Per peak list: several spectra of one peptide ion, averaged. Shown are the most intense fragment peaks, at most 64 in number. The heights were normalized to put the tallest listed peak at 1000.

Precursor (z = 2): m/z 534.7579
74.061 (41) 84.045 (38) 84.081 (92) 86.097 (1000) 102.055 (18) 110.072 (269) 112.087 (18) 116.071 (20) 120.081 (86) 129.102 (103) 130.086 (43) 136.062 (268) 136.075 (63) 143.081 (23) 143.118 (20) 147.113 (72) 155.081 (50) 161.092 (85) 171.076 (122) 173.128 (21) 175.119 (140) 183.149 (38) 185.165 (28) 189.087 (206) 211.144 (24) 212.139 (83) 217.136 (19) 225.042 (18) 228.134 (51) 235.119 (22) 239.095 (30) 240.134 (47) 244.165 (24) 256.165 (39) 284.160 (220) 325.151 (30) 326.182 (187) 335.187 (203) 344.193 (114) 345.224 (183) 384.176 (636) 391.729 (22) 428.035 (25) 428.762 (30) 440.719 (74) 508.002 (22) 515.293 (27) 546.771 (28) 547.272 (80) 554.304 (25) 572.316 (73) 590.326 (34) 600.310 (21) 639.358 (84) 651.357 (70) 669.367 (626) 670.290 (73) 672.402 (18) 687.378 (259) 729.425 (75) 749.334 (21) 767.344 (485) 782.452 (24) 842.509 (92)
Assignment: TSLPGS(ph)TGLR - leaning, 75% or TSLPGST(ph)GLR - doubtful, 25%
The fragments leave the site open.
Source protein: Aerobic glycerol-3-phosphate dehydrogenase (glpD, P13035)
Protein positions: 115-124
Fragment assignments, taking the likeliest candidate:
74.061 (41)(a1) 84.045 (38)(none) 84.081 (92)(none) 86.097 (1000)(Imm-L/I) 102.055 (18)(none) 110.072 (269)(none) 112.087 (18)(Imm-R-NH3) 116.071 (20)(none) 120.081 (86)(none) 129.102 (103)(none) 130.086 (43)(none) 136.062 (268)(none) 136.075 (63)(none) 143.081 (23)(none) 143.118 (20)(none) 147.113 (72)(none) 155.081 (50)(internal PG) 161.092 (85)(a2) 171.076 (122)(b2-H2O) 173.128 (21)(none) 175.119 (140)(y1) 183.149 (38)(internal LP-CO) 185.165 (28)(none) 189.087 (206)(b2) 211.144 (24)(internal LP) 212.139 (83)(none) 217.136 (19)(none) 225.042 (18)(none) 228.134 (51)(none) 235.119 (22)(none) 239.095 (30)(none) 240.134 (47)(none) 244.165 (24)(none) 256.165 (39)(none) 284.160 (220)(b3-H2O) 325.151 (30)(none) 326.182 (187)(none) 335.187 (203)(y7-H3PO4^2) 344.193 (114)(none) 345.224 (183)(y3) 384.176 (636)(y7^2) 391.729 (22)(y8-H3PO4^2) 428.035 (25)(none) 428.762 (30)(none) 440.719 (74)(y8^2) 508.002 (22)(none) 515.293 (27)(y5-H3PO4) 546.771 (28)(none) 547.272 (80)(none) 554.304 (25)(none) 572.316 (73)(y6-H3PO4) 590.326 (34)(none) 600.310 (21)(none) 639.358 (84)(none) 651.357 (70)(none) 669.367 (626)(y7-H3PO4) 670.290 (73)(y6) 672.402 (18)(none) 687.378 (259)(none) 729.425 (75)(none) 749.334 (21)(y7-H2O) 767.344 (485)(y7) 782.452 (24)(y8-H3PO4) 842.509 (92)(none)

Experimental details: The sample material stems from Escherichia coli. These are HCD spectra.